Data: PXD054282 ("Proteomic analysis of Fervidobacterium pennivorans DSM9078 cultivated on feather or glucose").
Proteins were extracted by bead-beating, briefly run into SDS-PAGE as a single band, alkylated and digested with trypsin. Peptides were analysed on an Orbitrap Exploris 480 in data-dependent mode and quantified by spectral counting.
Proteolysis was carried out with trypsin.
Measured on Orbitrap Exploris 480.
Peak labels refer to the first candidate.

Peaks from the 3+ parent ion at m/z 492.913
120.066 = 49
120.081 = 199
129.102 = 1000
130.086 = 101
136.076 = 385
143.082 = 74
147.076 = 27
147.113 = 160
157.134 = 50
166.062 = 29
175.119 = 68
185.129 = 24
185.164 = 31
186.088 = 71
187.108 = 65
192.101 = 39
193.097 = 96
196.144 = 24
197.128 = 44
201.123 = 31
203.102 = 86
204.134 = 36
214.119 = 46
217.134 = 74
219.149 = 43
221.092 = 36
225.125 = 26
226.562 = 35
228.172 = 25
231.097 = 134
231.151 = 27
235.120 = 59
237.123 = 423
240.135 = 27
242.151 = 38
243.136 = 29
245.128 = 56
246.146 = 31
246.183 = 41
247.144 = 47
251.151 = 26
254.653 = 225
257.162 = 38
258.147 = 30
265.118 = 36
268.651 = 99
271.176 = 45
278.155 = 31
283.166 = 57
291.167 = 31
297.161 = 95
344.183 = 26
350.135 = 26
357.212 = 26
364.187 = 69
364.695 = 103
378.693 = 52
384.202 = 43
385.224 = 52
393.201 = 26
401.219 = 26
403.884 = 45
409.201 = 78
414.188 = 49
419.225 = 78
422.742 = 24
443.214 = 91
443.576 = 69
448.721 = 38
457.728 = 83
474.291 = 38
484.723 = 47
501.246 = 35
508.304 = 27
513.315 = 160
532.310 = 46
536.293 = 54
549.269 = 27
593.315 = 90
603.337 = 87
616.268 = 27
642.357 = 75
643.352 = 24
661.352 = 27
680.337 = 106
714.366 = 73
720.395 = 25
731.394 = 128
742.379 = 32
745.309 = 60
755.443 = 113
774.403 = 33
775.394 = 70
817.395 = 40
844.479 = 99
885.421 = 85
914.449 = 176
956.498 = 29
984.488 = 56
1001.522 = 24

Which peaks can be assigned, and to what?
mz,ion
147.113,y1
204.134,y2
291.167,y3
680.337,y8
817.395,y9
409.201,y9++
914.449,y10
457.728,y10++
265.118,b2
129.102,y1-H2O
130.086,y1-NH3
187.108,y2-NH3
549.269,y6-NH3
448.721,y10-H2O++
237.123,a2
186.088,internal GGA
242.151,internal GAI
120.081,Imm-F
136.076,Imm-Y

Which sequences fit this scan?
TYGGAIPHGGGAFSGK
How sure: 99%

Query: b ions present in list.
b2.

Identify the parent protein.
S-adenosylmethionine synthase (metK, H9UAG0), residues 262 to 277.

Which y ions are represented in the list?
y1, y2, y3, y8, y9 and y10.